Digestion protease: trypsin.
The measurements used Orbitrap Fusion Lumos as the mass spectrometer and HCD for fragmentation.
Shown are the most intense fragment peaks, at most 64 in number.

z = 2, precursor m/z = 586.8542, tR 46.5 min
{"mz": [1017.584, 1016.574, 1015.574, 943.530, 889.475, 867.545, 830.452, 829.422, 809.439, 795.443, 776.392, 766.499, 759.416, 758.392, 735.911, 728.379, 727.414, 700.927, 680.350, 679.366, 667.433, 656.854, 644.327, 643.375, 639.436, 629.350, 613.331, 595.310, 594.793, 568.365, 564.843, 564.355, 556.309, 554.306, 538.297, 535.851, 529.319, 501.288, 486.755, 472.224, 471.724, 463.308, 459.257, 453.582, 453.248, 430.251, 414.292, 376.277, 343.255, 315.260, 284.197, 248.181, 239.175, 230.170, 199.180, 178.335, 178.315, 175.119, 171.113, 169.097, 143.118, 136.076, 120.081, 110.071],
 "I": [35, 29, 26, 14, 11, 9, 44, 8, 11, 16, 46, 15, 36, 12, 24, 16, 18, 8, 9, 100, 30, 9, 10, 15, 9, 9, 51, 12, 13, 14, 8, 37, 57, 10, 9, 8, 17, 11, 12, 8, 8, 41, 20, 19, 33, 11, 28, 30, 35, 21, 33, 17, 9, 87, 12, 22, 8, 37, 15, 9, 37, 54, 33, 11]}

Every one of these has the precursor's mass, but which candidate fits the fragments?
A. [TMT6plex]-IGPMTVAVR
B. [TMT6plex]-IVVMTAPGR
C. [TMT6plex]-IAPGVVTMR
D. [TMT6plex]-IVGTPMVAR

C = [TMT6plex]-IAPGVVTMR. How many b and y ions match? 3 for A, 3 for B, 9 for C and 3 for D.

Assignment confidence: 0.99
Fragment assignments:
* 175.12 = y1
* 230.17 = cleaved tag
* 315.26 = a1
* 343.26 = b1
* 414.29 = b2
* 568.37 = b4
* 639.44 = a5
* 667.43 = b5
* 759.42 = y7
* 766.50 = b6
* 830.45 = y8
* 867.55 = b7